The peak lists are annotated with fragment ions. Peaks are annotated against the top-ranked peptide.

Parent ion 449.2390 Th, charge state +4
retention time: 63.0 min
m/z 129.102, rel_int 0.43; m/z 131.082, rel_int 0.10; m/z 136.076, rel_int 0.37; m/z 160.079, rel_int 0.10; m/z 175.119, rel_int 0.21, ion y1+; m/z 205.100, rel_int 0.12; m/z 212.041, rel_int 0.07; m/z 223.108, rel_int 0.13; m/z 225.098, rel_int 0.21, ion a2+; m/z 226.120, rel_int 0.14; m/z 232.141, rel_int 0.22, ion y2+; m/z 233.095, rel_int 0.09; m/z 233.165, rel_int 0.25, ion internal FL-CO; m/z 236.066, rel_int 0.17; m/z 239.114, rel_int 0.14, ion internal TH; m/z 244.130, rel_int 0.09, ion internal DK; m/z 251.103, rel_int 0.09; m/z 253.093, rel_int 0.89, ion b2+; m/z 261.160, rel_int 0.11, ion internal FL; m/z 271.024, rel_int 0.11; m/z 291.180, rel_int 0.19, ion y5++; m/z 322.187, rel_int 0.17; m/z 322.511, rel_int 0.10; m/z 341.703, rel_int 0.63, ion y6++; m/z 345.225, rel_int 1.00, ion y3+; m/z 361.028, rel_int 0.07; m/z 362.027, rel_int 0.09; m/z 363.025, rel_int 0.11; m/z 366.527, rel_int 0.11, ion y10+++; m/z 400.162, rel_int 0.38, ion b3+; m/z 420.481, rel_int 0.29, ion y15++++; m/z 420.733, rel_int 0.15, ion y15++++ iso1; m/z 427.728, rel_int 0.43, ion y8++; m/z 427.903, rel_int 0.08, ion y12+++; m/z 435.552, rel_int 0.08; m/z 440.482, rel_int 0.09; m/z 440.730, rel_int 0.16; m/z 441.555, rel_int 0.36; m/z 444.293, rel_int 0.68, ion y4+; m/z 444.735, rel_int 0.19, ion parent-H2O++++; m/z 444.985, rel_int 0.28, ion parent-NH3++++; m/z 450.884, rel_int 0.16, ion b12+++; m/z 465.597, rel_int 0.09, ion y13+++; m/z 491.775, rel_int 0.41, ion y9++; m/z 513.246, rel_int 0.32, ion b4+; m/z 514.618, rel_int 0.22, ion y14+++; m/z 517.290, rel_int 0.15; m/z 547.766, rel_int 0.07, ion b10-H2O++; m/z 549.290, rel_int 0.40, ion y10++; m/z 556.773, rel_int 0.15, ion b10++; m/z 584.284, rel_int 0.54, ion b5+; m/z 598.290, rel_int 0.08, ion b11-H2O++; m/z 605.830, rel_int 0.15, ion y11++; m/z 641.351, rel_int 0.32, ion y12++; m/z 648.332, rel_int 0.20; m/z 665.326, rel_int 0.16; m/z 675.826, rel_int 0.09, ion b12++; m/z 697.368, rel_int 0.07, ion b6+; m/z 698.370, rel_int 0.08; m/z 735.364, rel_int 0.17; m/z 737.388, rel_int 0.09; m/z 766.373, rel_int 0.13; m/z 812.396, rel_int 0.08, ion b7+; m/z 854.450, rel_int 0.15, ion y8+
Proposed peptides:
  DHFLALDKGDTHVLGR (very high, 99%)
Modified residues: none
Chemical formula: C79H124N24O24
Share of listed intensity explained: 70%
Bonds covered: 14 of 15
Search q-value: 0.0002
Protein: Rpn-3 (WBGene00281597, A0A2A6CCR6)
Location: 51-66
Organism: Pristionchus pacificus
Stretches of unproven order: G9-D10

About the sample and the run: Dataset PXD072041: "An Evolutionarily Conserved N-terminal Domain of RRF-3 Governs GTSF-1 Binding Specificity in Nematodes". Species listed for the study: Caenorhabditis briggsae and Pristionchus pacificus. Recorded for this sample: material: whole animals (gravid adults); genotype: wild type; treatment: IgG control (rabbit IgG); time: adult; extract: immunoprecipitation. The sample was digested using trypsin. Acquisition details: instrument Q Exactive Plus, fragmentation HCD.